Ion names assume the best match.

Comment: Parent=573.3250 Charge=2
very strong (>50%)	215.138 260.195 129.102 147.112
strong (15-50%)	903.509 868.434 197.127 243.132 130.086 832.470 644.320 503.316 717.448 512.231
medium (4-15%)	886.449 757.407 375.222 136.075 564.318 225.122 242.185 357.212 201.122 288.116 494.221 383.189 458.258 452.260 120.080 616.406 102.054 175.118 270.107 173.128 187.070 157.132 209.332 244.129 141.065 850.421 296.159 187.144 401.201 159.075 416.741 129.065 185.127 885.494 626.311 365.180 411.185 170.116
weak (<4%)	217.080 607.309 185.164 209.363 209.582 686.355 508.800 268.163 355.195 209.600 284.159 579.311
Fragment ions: 147.112 is y1 +K, 260.195 is y2 +I, 375.222 is y3 +N(deam), 503.316 is y4 +K, 616.406 is y5 +I, 717.448 is y6 +T, 832.470 is y7 +N(deam), 416.741 is y7^2, 903.509 is y8 +A, 452.260 is y8^2, 508.800 is y9^2 +L, 243.132 is b2 +EL, 886.449 is b8, 129.102 is y1-18, 130.086 is y1-17, 242.185 is y2-18, 357.212 is y3-18, 885.494 is y8-18, 225.122 is b2-18, 296.159 is b3-18, 411.185 is b4-18, 512.231 is b5-18, 868.434 is b8-18, 102.054 is a1, 215.138 is a2, 564.318 is prec-18^2, 157.132 is LA-28 internal, 159.075 is AN(deam)-28 internal, 185.127 is LA internal, 187.070 is AN(deam) internal, 217.080 is N(deam)T internal, 244.129 is KN(deam) internal, 270.107 is AN(deam)T-18 internal, 288.116 is AN(deam)T internal, 401.201 is LAN(deam)T internal, 458.258 is N(deam)TIK internal
Peptide candidates:
1. ELAN(deam)TIKN(deam)IK (very high, 99%)
Mods: deamidation on N4 and deamidation on N8
Elemental formula: C50H88N12O18
From protein: Protein S100-A12 (S100A12, P80511)
Location: 40-49
Precursor neutral mass: 1144.635 Da
Residues whose order the peaks leave open: none

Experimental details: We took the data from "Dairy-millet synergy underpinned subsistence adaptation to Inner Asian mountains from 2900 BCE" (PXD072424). Sample source (organism): Homo sapiens. Experimental condition: material: dental calculus; extract: EDTA demineralization, FASP tryptic digest. The sample was digested using trypsin. The data come from Q Exactive HF.